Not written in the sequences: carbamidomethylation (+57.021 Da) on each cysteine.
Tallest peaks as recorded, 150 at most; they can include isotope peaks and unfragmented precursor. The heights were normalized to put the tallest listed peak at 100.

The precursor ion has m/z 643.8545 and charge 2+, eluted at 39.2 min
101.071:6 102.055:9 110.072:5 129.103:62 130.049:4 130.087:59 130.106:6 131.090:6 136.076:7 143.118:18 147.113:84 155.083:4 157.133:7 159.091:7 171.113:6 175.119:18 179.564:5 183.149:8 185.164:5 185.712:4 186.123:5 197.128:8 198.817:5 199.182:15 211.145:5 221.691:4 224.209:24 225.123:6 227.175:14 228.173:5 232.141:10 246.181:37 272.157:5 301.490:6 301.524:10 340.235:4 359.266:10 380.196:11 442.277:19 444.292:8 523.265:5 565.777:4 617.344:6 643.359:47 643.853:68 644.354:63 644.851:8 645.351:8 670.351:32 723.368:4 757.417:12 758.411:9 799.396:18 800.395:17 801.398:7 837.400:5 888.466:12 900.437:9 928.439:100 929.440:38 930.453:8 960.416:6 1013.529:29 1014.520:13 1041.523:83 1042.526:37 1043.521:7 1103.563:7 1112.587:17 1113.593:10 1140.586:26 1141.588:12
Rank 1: GLDRLDEELVK
Assignment confidence: 99%
PTMs: none
Elemental formula: C55H95N15O20
Calculated monoisotopic mass: 1285.6878 Da
Matched intensity: 67%
Cleavages seen: 6 of 10
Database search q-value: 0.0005
Measured neutral mass: 1285.694 Da
Stretches of unproven order: G1-L2, D3-D6
Peak identities: 102.055 (imm. E), 129.103 (y1-H2O), 130.087 (y1-NH3), 130.106 (y1-H2O isotope), 131.090 (y1-NH3 isotope), 143.118 (a2), 147.113 (y1), 171.113 (b2), 246.181 (y2), 359.266 (y3), 643.853 (prec(2+)), 644.354 (prec(2+) isotope), 644.851 (prec(2+) 2nd isotope), 645.351 (prec(2+) 3rd isotope), 670.351 (b6), 799.396 (b7), 800.395 (b7 isotope), 801.398 (b7 2nd isotope), 928.439 (b8), 929.440 (b8 isotope), 1013.529 (a9), 1041.523 (b9), 1042.526 (b9 isotope), 1043.521 (b9 2nd isotope), 1140.586 (b10), 1141.588 (b10 isotope)

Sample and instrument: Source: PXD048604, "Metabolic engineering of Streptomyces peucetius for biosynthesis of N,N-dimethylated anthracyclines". The specimen is from Streptomyces peucetius subsp. caesius. Peptides were generated by digestion with trypsin. Instrument and fragmentation method: Q Exactive HF, HCD.